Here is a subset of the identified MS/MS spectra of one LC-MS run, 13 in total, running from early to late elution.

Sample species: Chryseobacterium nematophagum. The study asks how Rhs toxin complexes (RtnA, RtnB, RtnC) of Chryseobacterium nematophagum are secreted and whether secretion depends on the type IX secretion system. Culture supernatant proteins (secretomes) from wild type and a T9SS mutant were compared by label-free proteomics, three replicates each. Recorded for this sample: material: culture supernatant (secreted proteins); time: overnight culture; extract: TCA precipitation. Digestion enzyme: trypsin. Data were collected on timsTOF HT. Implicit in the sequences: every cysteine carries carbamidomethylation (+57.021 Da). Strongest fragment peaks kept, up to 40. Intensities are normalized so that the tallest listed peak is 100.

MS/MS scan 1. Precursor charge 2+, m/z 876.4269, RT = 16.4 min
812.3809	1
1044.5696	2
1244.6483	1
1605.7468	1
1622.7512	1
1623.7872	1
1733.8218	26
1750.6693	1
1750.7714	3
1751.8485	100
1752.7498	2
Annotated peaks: 1751.8485 precursor; 1044.5696 y9; 1244.6483 y11; 1623.7872 y14; 1605.7468 b14
Proposed sequence: QYTDEAPKKTAEENK [0.90]

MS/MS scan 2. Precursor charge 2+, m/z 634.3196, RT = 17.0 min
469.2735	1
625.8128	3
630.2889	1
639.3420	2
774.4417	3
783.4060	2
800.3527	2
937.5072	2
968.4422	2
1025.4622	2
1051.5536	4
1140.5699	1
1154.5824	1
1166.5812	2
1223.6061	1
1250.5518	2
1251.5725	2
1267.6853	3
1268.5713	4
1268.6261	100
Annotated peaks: 1051.5536 y8; 774.4417 y6; 625.8128 precursor-NH3++; 937.5072 y7; 1166.5812 y9
Proposed sequence: TDNYDDIKKR [0.90]

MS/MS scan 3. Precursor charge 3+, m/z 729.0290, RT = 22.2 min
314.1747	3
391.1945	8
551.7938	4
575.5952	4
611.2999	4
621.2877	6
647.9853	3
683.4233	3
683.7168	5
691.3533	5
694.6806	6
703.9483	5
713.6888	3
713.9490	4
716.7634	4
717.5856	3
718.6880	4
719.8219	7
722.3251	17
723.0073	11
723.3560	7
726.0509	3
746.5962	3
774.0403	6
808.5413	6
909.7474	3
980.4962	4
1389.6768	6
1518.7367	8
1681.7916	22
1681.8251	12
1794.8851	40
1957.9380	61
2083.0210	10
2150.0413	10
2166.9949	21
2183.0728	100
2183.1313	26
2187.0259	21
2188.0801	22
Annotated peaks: 1957.9380 y16; 1794.8851 y15; 1681.7916 y14; 1518.7367 y13; 391.1945 b3; 723.3560 precursor-NH3+++; 1389.6768 y12; 551.7938 y9++
Proposed sequence: NLYLYEGTEHKHEAQQPK [0.90]

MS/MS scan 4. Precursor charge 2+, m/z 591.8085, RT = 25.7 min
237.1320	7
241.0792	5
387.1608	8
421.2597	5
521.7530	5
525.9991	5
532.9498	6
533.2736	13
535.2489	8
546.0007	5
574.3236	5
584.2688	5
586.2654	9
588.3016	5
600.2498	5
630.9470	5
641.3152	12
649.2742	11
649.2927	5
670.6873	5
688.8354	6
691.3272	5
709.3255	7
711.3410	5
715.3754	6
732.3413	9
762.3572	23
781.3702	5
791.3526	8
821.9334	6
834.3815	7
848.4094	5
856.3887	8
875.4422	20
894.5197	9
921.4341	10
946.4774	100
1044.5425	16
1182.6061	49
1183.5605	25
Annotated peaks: 946.4774 y9; 1182.6061 precursor; 762.3572 y7; 875.4422 y8; 649.2742 y6; 237.1320 b2; 421.2597 b4
Proposed sequence: HVAIIMDGNGR [0.90]

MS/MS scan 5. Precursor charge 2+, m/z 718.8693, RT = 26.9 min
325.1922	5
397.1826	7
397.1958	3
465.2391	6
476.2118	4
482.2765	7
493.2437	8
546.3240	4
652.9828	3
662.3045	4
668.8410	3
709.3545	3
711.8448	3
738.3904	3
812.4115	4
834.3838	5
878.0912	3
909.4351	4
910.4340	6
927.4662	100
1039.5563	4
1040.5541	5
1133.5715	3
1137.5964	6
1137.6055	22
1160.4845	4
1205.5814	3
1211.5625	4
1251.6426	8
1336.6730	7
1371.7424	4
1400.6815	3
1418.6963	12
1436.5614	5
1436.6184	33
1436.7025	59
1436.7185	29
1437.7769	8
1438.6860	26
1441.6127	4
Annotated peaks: 927.4662 y8; 1436.7185 precursor; 1137.6055 y10; 1251.6426 y11; 493.2437 b5-NH3; 397.1826 b4; 910.4340 y8-NH3; 1040.5541 y9; 812.4115 y7-H2O; 1133.5715 b11
Proposed sequence: GQNPIPLNNGQER [0.90]

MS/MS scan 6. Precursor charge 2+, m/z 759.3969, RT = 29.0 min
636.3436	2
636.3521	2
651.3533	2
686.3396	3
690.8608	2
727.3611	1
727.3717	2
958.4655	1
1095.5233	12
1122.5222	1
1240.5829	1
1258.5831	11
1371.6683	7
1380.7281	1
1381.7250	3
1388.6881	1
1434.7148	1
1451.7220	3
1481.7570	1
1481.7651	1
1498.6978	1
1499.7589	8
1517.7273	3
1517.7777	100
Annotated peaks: 1517.7777 precursor; 1095.5233 b9; 1258.5831 b10; 1371.6683 b11; 686.3396 b11++; 690.8608 y11++; 1240.5829 b10-H2O; 1380.7281 y11
Proposed sequence: HPDRPYTLDYIK [0.90]

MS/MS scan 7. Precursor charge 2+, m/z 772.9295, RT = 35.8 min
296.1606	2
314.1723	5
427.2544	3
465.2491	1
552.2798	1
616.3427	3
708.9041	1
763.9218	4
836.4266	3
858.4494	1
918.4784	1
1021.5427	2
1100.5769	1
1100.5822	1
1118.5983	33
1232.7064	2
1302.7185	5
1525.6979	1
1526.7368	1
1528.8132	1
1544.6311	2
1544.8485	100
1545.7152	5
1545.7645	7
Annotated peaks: 1544.8485 precursor; 1118.5983 y12; 1302.7185 y14; 314.1723 b3; 763.9218 precursor-H2O++; 616.3427 y13++; 836.4266 y9; 427.2544 b4; 296.1606 b3-H2O; 1021.5427 y11; 552.2798 y6; 1100.5822 y12-H2O; 465.2491 y5
Proposed sequence: EIALPGKGNISGFGGK [0.90]

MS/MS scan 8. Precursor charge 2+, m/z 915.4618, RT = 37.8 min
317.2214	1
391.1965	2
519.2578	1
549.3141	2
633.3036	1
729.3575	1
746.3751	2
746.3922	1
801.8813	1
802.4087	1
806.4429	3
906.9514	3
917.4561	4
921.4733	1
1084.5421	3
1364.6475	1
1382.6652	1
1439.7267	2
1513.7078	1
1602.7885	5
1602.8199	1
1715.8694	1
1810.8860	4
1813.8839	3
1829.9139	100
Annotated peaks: 1829.9139 precursor; 1602.7885 y13; 906.9514 precursor-NH3++; 1084.5421 y9; 806.4429 y7; 1439.7267 y12; 746.3751 b6; 391.1965 b3; 549.3141 y5; 921.4733 y8; 633.3036 b5; 1364.6475 b11-H2O; 317.2214 y3; 1715.8694 y14; 801.8813 y13++; 519.2578 b4; 729.3575 b6-NH3; 1513.7078 b12; 1382.6652 b11
Proposed sequence: NLYQNIYDKETMIGK [0.99]

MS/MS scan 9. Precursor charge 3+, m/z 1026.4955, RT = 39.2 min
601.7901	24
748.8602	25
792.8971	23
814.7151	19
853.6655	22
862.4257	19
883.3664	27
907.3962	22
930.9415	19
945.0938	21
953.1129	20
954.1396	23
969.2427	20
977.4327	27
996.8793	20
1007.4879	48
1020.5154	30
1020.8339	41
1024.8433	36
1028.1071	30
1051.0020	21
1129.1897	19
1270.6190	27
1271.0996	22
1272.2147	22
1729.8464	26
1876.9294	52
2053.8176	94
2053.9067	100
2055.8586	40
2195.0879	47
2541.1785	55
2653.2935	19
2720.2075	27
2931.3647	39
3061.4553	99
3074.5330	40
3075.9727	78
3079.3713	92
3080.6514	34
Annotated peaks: 1876.9294 b16; 1007.4879 b17++; 2195.0879 y18; 2931.3647 b25; 1270.6190 y21++; 1729.8464 b15; 1051.0020 b18++; 2653.2935 y22
Proposed sequence: GYGFITEDKSKENIFFHSNNCTEIVK [0.90]

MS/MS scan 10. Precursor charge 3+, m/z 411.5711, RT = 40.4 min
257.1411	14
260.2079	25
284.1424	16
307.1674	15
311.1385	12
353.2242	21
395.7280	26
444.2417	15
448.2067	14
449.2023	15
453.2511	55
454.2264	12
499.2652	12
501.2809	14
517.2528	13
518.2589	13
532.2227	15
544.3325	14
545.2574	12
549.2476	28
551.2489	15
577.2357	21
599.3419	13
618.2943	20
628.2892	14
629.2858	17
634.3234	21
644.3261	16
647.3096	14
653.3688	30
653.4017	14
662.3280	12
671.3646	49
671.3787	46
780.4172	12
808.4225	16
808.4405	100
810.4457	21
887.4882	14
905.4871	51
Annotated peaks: 808.4405 y6; 453.2511 y7++; 905.4871 y7; 671.3787 y5; 653.3688 y5-H2O; 549.2476 int. HFYT; 444.2417 y7-H2O++; 544.3325 b5-H2O; 501.2809 y8-NH3++; 887.4882 y7-H2O
Proposed sequence: TILPHFYTLK [0.90]

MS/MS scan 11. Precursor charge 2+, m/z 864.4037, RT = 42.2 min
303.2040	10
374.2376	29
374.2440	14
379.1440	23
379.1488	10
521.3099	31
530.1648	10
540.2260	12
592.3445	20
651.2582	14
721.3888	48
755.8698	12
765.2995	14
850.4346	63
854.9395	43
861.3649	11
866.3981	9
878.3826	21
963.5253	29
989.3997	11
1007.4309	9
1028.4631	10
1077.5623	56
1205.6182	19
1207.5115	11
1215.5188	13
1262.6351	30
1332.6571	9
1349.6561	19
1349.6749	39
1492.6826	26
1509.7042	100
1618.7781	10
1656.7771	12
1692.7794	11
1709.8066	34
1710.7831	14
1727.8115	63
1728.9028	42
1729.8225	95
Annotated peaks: 1509.7042 y14; 850.4346 y8; 1727.8115 precursor; 1077.5623 y10; 721.3888 y7; 1349.6749 y13; 521.3099 y5; 1262.6351 y12; 374.2376 y4; 963.5253 y9; 1492.6826 y14-NH3; 379.1440 b3; 878.3826 b8; 592.3445 y6; 1205.6182 y11; 765.2995 b7; 651.2582 b6; 1656.7771 y15; 861.3649 b8-NH3; 1207.5115 b11; 303.2040 y3; 1007.4309 b9; 1332.6571 y13-NH3
Proposed sequence: AFCSGQNLEEAFAVGK [0.99]

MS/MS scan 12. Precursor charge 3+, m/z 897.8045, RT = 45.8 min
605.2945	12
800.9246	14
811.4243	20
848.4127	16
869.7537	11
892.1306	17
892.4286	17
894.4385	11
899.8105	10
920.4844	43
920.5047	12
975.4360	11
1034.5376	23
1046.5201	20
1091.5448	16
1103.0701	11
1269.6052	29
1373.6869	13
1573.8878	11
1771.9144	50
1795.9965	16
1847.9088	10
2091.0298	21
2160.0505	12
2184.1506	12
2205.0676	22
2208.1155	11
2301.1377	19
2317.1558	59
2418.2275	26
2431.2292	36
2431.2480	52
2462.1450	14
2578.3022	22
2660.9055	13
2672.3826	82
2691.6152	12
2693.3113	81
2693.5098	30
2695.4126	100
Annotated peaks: 1771.9144 b16; 920.4844 y8; 2431.2292 y22; 1034.5376 y9; 2205.0676 y20; 2578.3022 y23; 2091.0298 y19; 2301.1377 y21-NH3; 892.1306 precursor-NH3+++; 1091.5448 y10; 800.9246 b14++; 2184.1506 b20; 1847.9088 y17
Proposed sequence: LFILNDKTQVFSGHGNPTTIGFER [0.90]

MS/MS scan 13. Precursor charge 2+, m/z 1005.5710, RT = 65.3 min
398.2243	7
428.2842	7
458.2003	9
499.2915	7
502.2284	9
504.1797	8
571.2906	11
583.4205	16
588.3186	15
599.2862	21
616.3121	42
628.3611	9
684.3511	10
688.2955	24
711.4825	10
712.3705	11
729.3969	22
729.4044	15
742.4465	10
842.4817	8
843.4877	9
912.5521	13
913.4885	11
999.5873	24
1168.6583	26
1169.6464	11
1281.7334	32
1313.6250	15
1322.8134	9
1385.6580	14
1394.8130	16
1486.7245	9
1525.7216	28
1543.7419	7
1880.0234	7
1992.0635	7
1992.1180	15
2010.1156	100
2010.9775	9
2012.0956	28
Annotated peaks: 616.3121 b6; 1281.7334 y11; 1168.6583 y10; 729.3969 b7; 599.2862 b6-NH3; 1394.8130 y12; 583.4205 y5; 588.3186 a6; 712.3705 b7-NH3; 711.4825 y6; 843.4877 b8 iso1; 842.4817 b8; 1880.0234 y17-NH3
Proposed sequence: LSGMNIIINDLDQPLIIK [0.90]